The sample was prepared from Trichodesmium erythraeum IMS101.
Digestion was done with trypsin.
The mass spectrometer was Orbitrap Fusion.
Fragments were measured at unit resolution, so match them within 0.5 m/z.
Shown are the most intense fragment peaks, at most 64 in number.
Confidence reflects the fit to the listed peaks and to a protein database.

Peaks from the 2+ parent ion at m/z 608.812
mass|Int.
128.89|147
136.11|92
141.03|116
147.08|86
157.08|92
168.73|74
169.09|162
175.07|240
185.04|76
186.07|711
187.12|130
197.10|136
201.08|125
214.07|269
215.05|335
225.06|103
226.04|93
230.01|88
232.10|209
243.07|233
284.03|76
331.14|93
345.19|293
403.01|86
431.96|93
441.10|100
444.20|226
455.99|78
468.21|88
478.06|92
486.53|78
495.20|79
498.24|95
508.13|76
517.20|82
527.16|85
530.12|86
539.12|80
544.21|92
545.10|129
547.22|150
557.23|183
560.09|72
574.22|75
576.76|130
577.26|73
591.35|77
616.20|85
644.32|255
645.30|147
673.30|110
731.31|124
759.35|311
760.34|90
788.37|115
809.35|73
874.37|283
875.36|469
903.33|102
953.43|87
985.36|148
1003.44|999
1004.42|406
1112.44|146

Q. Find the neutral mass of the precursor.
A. Using (m/z − 1.00728) × 2, the mass is 1215.609 Da.

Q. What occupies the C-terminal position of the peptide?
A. R, that is, arginine.

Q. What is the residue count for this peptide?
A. Residues: 11.

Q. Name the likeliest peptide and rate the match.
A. NVEDDSLVIGR [firm, 99%]

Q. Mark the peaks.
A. y1-H2O (157.08); y1 (175.07); a2 (186.07); b2-NH3 (197.10); b2 (214.07); y2-NH3 (215.05); y2 (232.10); y3 (345.19); b4-NH3 (441.10); y4 (444.20); a5 (545.10); y5 (557.23); y6 (644.32); y7 (759.35); y7 isotope (760.34); y8 (874.37); b9 (985.36); y9 (1003.44); y9 isotope (1004.42)